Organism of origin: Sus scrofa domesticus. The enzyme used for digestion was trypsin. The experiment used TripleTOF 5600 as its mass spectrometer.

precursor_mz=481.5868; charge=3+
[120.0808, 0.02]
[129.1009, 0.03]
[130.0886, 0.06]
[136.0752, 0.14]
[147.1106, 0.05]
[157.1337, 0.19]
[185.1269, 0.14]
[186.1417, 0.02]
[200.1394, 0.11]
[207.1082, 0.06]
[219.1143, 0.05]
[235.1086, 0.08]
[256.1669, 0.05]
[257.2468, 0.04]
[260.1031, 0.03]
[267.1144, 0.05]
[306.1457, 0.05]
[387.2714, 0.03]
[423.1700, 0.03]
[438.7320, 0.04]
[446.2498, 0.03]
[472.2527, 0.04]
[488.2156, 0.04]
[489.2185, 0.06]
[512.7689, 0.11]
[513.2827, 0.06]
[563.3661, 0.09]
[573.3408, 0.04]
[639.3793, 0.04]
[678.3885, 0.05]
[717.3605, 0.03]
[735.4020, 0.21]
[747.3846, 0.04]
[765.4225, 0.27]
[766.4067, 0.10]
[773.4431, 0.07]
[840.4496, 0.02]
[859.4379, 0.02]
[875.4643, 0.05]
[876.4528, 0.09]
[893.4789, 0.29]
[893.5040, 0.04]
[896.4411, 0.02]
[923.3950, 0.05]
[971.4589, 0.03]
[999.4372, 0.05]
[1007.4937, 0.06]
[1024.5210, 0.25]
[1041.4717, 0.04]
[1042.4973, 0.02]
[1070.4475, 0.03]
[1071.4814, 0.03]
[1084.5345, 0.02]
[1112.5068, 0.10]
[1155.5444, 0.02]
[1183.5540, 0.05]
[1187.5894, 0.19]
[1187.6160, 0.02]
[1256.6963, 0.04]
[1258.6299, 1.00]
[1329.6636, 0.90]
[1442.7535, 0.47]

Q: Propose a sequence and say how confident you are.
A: IAAYMQSDRFLK (99%)

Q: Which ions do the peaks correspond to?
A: 147.11 y1 | 563.37 y4 | 678.39 y5 | 765.42 y6 | 893.48 y7 | 1024.52 y8 | 512.77 y8^2+ | 1187.59 y9 | 1258.63 y10 | 1329.66 y11 | 185.13 b2 | 256.17 b3 | 1183.55 b10 | 129.10 y1-18 | 130.09 y1-17 | 875.46 y7-18 | 876.45 y7-17 | 438.73 y7-17^2+ | 1007.49 y8-17 | 157.13 a2 | 235.11 internal AY | 306.15 internal AAY | 423.17 internal YMQ | 120.08 immonium F | 136.08 immonium Y

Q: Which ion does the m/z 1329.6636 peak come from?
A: At m/z 1329.6636: y11, corresponding to the last 11 residues (AAYMQSDRFLK), charge 1+.

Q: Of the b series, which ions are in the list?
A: b2, b3 and b10.

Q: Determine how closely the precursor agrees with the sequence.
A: A theoretical m/z of 481.5869 puts the error at -0.1 ppm.

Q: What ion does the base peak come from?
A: The ion y10 accounts for m/z 1258.6299: the last 10 residues (AYMQSDRFLK), charge 1+.